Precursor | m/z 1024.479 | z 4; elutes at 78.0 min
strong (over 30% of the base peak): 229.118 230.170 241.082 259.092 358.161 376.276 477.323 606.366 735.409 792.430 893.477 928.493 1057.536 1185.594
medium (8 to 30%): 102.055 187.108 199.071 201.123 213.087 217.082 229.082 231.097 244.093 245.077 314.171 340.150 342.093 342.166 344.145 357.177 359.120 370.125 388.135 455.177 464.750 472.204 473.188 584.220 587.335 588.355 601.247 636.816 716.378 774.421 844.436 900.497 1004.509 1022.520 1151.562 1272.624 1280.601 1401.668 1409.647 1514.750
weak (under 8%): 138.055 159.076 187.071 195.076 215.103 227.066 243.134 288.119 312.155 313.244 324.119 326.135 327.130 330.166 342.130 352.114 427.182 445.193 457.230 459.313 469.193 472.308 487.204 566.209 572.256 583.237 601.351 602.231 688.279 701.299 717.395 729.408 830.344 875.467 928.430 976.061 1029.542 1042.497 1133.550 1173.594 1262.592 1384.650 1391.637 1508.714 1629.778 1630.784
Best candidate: (ac)-ADIDNK(tmt)EQSELDQDLEDVEEVEEEETGEETK(tmt) [very strong]
Modifications: acetylation on the N-terminus, a TMT 6/10/11-plex tag on K6 and a TMT 6/10/11-plex tag on K31 | Chemical formula: C163[13C]8H270N38[15N]2O75 | Calculated monoisotopic mass: 4093.8752 Da | Matched intensity: 88% | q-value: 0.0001 | Residues whose order the peaks leave open: A1-D2, D4-K6, Q13-E20
Identified fragments: Imm-E at 102.055 | TG internal at 159.076 | GE internal at 187.071 | DV-28 internal at 187.108 | SE-18 internal at 199.071 | DI-28 internal at 201.123 | ET-18 internal at 213.087 | DV internal at 215.103 | SE internal at 217.082 | ED-18 internal at 227.066 | b2 at 229.082 | DI internal at 229.118 | tag ion at 230.170 | ET internal at 231.097 | EE-18 internal at 241.082 | EL internal at 243.134 | DQ internal at 244.093 | ED internal at 245.077 | EE internal at 259.092 | ETG internal at 288.119 | SEL-18 internal at 312.155 | a3 at 314.171 | SEL internal at 330.166 | ELD-18 internal at 340.150 | b3 at 342.166 | DID internal at 344.145 | LDQ internal at 357.177 | ELD internal at 358.161 | DQD internal at 359.120 | EEE-18 internal at 370.125 | y1 at 376.276 | EEE internal at 388.135 | SELD internal at 445.193 | LEDV internal at 457.230 | y2-18 at 459.313 | b6^2 at 464.750 | LDQD internal at 472.204 | NK(tmt) internal at 472.308 | DLED internal at 473.188 | y2 at 477.323 | EEVE internal at 487.204 | DNK(tmt) internal at 587.335 | y3-18 at 588.355 | NK(tmt)E internal at 601.351 | y3 at 606.366 | b9^2 at 636.816 | DNK(tmt)E internal at 716.378 | y4-18 at 717.395 | NK(tmt)EQ internal at 729.408 | y4 at 735.409 | y5-18 at 774.421 | y5 at 792.430 | y6-18 at 875.467 | y6 at 893.477 | a6 at 900.497 | b14-17^2 at 928.430 | b6 at 928.493 | y7-18 at 1004.509 | y7 at 1022.520 | a7 at 1029.542 | b7 at 1057.536 | y8-18 at 1133.550 | y8 at 1151.562 | b8 at 1185.594 | y9-18 at 1262.592 | b9 at 1272.624 | y9 at 1280.601 | b10-17 at 1384.650 | y10-18 at 1391.637 | b10 at 1401.668 | y10 at 1409.647 | y11 at 1508.714 | b11 at 1514.750 | b12 at 1629.778 | b12 iso1 at 1630.784

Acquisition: Taxon: Mus musculus. Sample details: strain: C57BL/6J; material: quadriceps muscle; extract: TiO2 phosphopeptide enrichment (acetyl-lysine flow-through); sex: male; mixed groups: young, aged, aged + Corylin, pooled reference. Proteolysis was carried out with trypsin. Instrument | Orbitrap Fusion Lumos.